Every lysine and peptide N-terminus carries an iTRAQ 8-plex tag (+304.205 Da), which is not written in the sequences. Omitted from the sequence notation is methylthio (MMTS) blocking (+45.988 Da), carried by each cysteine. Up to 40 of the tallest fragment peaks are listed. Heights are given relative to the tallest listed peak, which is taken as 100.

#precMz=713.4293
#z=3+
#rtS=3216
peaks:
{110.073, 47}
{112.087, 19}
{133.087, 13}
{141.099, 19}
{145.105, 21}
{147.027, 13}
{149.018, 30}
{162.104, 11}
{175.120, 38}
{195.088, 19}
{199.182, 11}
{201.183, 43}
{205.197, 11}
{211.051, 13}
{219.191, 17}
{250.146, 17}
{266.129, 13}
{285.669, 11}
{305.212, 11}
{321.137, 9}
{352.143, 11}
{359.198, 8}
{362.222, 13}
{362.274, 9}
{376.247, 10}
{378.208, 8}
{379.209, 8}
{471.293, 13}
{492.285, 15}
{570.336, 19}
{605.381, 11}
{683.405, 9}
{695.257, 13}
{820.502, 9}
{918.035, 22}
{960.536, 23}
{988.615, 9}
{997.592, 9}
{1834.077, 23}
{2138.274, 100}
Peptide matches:
#1 GHALLILRPEELGFLR: strong, 90%
Modified residues: only the fixed ones | Calculated monoisotopic mass: 2137.2678 Da | Precursor error: -0.8 ppm | Bonds covered: 6 of 15 | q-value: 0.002 | Precursor neutral mass: 2137.266 Da
Labelled peaks: 2138.274 -> precursor, 110.073 -> Imm-H, 175.120 -> y1, 1834.077 -> b14-NH3, 112.087 -> Imm-R-NH3, 570.336 -> b3, 250.146 -> b2 2+, 492.285 -> y4, 471.293 -> a2, 285.669 -> b3 2+, 305.212 -> whole tag, 605.381 -> y5, 820.502 -> y14 2+, 683.405 -> b4, 359.198 -> y6-NH3 2+

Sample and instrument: organism=Homo sapiens. Recorded for this sample: strain: Calu-3; material: cells. Digest: trypsin. Instrument | TripleTOF 5600.